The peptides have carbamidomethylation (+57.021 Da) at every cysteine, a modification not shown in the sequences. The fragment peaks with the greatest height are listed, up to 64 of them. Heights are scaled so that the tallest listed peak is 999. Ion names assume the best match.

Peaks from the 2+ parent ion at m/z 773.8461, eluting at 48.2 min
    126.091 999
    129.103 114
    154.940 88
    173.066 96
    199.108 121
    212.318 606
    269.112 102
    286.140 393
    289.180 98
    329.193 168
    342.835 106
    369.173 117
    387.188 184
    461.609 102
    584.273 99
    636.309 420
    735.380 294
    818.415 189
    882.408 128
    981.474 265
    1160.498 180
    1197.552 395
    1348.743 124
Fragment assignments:
126.091	Imm-K(ac)-NH3
269.112	b2-NH3
286.140	b2
329.193	y3
369.173	b3-H2O
387.188	b3
636.309	y6
735.380	y7
818.415	y8-CH4SO
882.408	y8
981.474	y9-CH4SO
1160.498	y10
1197.552	y11-CH4SO
First choice: DK[+42.0106]TDYM[+15.9949]VGSYGPR
Reliability: 0.99
PTMs: acetylation on K2 and oxidation on M6; Calculated monoisotopic mass: 1545.6770 Da; Error: +0.4 ppm; Protein's organism: Homo sapiens; Precursor neutral mass: 1545.678 Da; Peptide ends: one end was not made by the enzyme; Residues whose order the peaks leave open: D1-K2, D4-Y5, G8-Y10, G11-R13

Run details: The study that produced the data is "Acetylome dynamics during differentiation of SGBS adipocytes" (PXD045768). The sample was prepared from Homo sapiens. Recorded for this sample: strain: SGBS; material: differentiating adipocytes (cells); treatment: adipogenic differentiation; extract: acetyl-lysine immunoaffinity enriched peptides. The peptides come from proteins digested with trypsin. Tandem mass spectra were obtained on Q Exactive HF.